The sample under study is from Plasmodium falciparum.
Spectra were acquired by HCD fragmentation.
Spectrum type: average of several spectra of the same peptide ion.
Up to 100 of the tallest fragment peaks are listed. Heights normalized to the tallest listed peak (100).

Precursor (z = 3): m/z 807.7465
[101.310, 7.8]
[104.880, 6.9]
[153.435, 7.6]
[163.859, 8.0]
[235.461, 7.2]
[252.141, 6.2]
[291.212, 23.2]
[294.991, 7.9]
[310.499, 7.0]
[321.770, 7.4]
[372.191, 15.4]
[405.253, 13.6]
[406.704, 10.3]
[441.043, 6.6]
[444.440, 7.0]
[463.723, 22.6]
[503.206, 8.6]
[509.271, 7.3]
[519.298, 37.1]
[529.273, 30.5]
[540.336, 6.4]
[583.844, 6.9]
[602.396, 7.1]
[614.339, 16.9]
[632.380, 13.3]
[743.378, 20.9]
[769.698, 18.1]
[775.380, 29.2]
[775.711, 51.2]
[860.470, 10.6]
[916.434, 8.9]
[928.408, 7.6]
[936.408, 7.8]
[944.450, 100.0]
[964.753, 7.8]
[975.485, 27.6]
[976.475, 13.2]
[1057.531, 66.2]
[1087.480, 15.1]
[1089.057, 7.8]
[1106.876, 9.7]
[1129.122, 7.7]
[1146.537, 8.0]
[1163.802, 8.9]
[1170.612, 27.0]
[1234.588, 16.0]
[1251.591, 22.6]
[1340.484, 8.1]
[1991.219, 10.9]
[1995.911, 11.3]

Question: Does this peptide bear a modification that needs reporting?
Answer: Yes, the peptide bears an iTRAQ 4-plex tag on the N-terminus and an iTRAQ 4-plex tag on K18.

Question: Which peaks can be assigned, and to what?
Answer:
  291.212 y1 +K(itraq4)
  405.253 y2 +N
  519.298 y3 +N
  632.380 y4 +L
  860.470 y6 +NN
  975.485 y7 +D
  1251.591 y9 +FE
  614.339 b4
  743.378 b5 +E
  944.450 b7 +SN
  1057.531 b8 +I
  1170.612 b9 +L
  1234.588 y9-NH3
  976.475 y7 M+1

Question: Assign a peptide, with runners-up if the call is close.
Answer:
1) (itraq4)-QNVQESNILFEDNNLNNK(itraq4) (99%)

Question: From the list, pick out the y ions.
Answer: y1, y2, y3, y4, y6, y7 and y9.

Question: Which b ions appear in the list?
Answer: b4, b5, b7, b8 and b9.

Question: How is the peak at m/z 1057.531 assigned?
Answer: The ion at m/z 1057.531 is b8, corresponding to the first 8 residues (QNVQESNI), charge 1+.